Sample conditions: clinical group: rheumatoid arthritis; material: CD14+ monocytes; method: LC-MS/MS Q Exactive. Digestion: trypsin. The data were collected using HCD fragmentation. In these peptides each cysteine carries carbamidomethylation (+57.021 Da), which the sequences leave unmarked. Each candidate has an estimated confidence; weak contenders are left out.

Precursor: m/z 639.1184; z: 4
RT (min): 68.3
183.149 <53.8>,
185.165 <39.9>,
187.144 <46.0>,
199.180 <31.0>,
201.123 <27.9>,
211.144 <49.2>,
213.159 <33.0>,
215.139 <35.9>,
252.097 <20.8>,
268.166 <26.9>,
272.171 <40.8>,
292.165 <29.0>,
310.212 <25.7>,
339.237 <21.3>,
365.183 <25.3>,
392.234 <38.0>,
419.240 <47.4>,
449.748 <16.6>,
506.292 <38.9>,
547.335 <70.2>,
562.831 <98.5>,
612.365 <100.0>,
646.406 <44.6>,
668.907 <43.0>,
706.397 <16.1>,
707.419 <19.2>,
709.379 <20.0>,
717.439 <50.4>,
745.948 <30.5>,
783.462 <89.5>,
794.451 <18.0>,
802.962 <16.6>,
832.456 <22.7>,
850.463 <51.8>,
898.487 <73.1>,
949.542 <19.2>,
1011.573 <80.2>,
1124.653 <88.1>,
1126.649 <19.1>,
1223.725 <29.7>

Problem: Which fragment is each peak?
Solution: 272.17 [y2 +PR], 419.24 [y3 +F], 547.34 [y4 +K], 646.41 [y5 +V], 783.46 [y6 +H], 392.23 [y6++], 898.49 [y7 +D], 449.75 [y7++], 1011.57 [y8 +L], 1124.65 [y9 +I], 562.83 [y9++], 1223.73 [y10 +V], 612.37 [y10++], 668.91 [y11++ +L], 717.44 [y12++ +P], 745.95 [y13++ +G], 802.96 [y14++ +N], 215.14 [b2 +LT], 506.29 [b4 +YK], 850.46 [b8], 949.54 [b9 +V], 794.45 [y14-NH3++], 832.46 [b8-H2O], 706.40 [b14-H2O++], 187.14 [a2], 183.15 [internal-PL-CO], 185.17 [internal-LV-CO], 201.12 [internal-TV], 211.14 [internal-PL], 213.16 [internal-LV], 268.17 [internal-GPL], 292.17 [internal-YK], 310.21 [internal-PLV]

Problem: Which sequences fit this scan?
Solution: LTYKTVSGVNGPLVILDHVKFPR
Est. probability: 0.99

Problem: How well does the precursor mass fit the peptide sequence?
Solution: Compared with the calculated m/z (639.1192), the error amounts to -1.3 ppm.

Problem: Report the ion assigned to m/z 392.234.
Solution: The peak at m/z 392.234 is assigned to y6++, which represents the last 6 residues (HVKFPR), charge 2+.